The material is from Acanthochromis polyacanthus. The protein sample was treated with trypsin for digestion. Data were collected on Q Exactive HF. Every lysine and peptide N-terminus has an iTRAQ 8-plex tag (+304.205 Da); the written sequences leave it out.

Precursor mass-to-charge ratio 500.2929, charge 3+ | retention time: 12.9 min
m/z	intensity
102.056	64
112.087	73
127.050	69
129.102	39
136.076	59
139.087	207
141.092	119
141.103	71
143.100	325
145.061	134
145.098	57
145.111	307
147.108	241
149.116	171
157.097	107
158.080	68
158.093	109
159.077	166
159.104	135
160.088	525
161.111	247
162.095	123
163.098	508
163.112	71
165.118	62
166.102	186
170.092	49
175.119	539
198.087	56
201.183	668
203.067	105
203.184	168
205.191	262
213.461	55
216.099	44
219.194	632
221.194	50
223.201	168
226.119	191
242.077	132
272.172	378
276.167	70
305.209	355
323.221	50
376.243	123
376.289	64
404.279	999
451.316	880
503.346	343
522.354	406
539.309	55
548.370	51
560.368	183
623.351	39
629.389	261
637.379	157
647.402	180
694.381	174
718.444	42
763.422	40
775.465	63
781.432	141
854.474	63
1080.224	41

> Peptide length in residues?
A total of 10 residues.

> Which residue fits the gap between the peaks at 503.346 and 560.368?
They sit 57.022 apart, and that matches glycine (G) (residue mass 57.021).

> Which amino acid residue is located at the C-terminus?
Lysine (K)

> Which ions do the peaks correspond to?
305.209 → intact tag
376.289 → a1
404.279 → b1
451.316 → y1
503.346 → b2
522.354 → y2
560.368 → b3
629.389 → b4-H2O
637.379 → y3
647.402 → b4
718.444 → b5
763.422 → y5-H2O
775.465 → b6
781.432 → y5

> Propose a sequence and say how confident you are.
1. VVGSAGSDAK 0.99

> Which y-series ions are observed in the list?
y1, y2, y3 and y5.

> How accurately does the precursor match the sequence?
Expected m/z 500.2944; deviation -2.9 ppm.